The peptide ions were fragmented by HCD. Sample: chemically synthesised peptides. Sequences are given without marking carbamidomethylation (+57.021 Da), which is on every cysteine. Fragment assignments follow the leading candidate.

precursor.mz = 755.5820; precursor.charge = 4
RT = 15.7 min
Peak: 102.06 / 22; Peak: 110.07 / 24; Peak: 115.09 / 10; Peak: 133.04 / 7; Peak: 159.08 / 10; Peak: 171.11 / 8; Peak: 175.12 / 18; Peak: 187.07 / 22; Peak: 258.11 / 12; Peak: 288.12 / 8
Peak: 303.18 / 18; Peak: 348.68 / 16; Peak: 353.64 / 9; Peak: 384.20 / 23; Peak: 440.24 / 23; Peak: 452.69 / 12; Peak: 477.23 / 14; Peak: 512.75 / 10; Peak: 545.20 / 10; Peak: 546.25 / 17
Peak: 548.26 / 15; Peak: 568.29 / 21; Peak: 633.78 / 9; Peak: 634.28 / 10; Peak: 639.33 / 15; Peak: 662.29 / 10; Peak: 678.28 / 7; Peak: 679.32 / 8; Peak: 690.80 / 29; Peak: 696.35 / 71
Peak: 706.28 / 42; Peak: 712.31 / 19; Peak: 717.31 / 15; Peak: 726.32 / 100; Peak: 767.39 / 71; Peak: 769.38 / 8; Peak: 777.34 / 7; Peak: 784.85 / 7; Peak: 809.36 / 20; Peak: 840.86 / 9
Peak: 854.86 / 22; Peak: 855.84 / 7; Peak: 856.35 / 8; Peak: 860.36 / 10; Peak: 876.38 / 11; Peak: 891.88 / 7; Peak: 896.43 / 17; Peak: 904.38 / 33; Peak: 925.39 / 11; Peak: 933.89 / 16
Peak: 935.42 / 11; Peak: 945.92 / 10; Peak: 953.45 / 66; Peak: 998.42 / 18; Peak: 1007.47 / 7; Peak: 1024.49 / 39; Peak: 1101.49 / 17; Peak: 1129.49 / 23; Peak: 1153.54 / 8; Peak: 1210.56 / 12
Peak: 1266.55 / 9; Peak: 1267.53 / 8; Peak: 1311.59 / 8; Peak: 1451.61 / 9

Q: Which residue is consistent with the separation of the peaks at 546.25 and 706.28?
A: Observed difference: 160.03. Matching residue: cysteine (C) with carbamidomethylation. Residue mass: 160.03.

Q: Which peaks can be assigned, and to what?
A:
ion	m/z
E immonium	102.06
H immonium	110.07
C(cam) immonium	133.04
TG internal	159.08
y1+	175.12
GE internal	187.07
GEA internal	258.11
TGE internal	288.12
y2+	303.18
y6++	348.68
b6++	353.64
y7++	384.20
y3+	440.24
b8++	452.69
y9++	477.23
y10++	512.75
PCTGE internal	545.20
b5+	546.25
PQHGGA internal	548.26
y4+	568.29
b11++	633.78
b11++ iso1	634.28
y5+	639.33
b12++	662.29
a6+	678.28
y6-NH3+	679.32
b13++	690.80
y6+	696.35
b6+	706.28
b14-H2O++	717.31
b14++	726.32
y7+	767.39
y15++	784.85
b16++	854.86
a8+	876.38
y8+	896.43
b8+	904.38
b18-NH3++	925.39
b18++	933.89
y19++	945.92
y9+	953.45
b19++	998.42
y10-NH3+	1007.47
y10+	1024.49
a10+	1101.49
b10+	1129.49
y11+	1153.54
y12+	1210.56
b11+	1266.55
y13+	1311.59
b14+	1451.61

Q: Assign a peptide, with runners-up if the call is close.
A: SRACACPTPQHGGAPCTGEAGEAGAQHQR
Confidence: 99%

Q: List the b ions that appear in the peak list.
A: b5, b6, b8, b10, b11, b12, b13, b14, b16, b18 and b19.

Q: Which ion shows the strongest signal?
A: m/z 726.32 is identified as b14++, representing the first 14 residues (SRACACPTPQHGGA), charge 2+.

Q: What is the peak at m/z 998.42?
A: m/z 998.42 is b19++: the first 19 residues (SRACACPTPQHGGAPCTGE), charge 2+.